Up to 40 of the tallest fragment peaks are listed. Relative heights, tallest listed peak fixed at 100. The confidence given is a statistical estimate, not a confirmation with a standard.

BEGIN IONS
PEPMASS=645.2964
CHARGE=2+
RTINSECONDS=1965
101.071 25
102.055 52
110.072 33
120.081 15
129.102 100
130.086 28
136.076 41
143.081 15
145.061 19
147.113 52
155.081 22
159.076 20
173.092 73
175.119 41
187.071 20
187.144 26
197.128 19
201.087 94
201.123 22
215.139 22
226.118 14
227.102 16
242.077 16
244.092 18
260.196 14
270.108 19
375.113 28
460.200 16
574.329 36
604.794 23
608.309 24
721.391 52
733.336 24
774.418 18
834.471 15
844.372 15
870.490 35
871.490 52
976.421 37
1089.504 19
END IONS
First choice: AELDQDDDQLK, confident, 99%
Chemical formula: C52H84N14O24
Calculated mass: 1288.5783 Da
Share of listed intensity explained: 43%
Bonds covered: 5 of 10
Protein match: Ubiquitin carboxyl-terminal hydrolase 16/45 (Usp16-45, Q9W4C3)
Residues: 1011-1021
Taxon: Drosophila melanogaster
Observed mass: 1288.578 Da
Order taken from the database: A1-E2, D4-Q5, D6-Q9
Interpreted peaks:
129.102 → y1-H2O
201.087 → b2
173.092 → a2
147.113 → y1
102.055 → Imm-E
976.421 → y8
130.086 → y1-NH3
101.071 → Imm-Q
733.336 → y6
1089.504 → y9
844.372 → y7-NH3
260.196 → y2

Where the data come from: The specimen is from Drosophila melanogaster. The digestion used trypsin. Spectra from Q Exactive, fragmentation method HCD.